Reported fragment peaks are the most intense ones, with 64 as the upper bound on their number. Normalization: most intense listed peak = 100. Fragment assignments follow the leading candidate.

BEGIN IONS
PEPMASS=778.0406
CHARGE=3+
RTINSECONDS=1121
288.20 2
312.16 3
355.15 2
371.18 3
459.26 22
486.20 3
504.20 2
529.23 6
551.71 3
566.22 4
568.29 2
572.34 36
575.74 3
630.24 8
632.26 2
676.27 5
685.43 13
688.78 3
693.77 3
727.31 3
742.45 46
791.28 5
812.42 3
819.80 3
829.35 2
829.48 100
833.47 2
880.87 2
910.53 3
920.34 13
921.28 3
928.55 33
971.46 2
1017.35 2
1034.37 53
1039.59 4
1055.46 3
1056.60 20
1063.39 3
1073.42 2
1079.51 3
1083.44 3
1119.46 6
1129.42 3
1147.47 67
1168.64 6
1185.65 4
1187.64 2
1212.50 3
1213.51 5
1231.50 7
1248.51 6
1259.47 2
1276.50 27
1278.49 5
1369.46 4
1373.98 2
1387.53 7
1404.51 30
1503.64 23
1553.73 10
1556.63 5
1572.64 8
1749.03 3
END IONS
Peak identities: 288.20: y2, 459.26: y4, 529.23: b4, 572.34: y5, 630.24: b10-NH3++, 676.27: b5, 685.43: y6, 693.77: b11-H2O++, 742.45: y7, 791.28: b6, 829.48: y8, 880.87: b15++, 910.53: y9-H2O, 920.34: b7, 928.55: y9, 1017.35: b8-NH3, 1034.37: b8, 1039.59: y10-NH3, 1056.60: y10, 1079.51: b19++, 1119.46: a9, 1147.47: b9, 1168.64: y11-NH3, 1185.65: y11, 1212.50: b10-CH4SO, 1213.51: b10-CH4SO isotope, 1248.51: a10, 1259.47: b10-NH3, 1276.50: b10, 1387.53: b11-NH3, 1503.64: b12, 1572.64: b13-H2O
Assignment: RENEM[+15.9949]DENLEQVSGIIGNLR (near certain, 99%)
Modified residues: oxidation on M5; Formula: C94H158N30O37S; Theoretical neutral mass: 2331.1125 Da; Precursor mass error: -5.4 ppm; Share of listed intensity explained: 81%; Bonds covered: 15 of 19; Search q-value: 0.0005; Species: Rattus norvegicus

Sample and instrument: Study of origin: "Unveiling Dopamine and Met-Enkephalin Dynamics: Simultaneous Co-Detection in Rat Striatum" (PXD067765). The origin of the sample is Rattus norvegicus. Released neuropeptides captured on C18 microbeads placed on striatal slices, eluted and analysed by nanoLC-nanoESI-TIMS-MS/MS on a Bruker timsTOF Pro 2. The sample: material: striatal slice releasate; extract: C18 microbead capture. No protease digestion was performed before the peptides were measured. Which instrument? timsTOF Pro 2.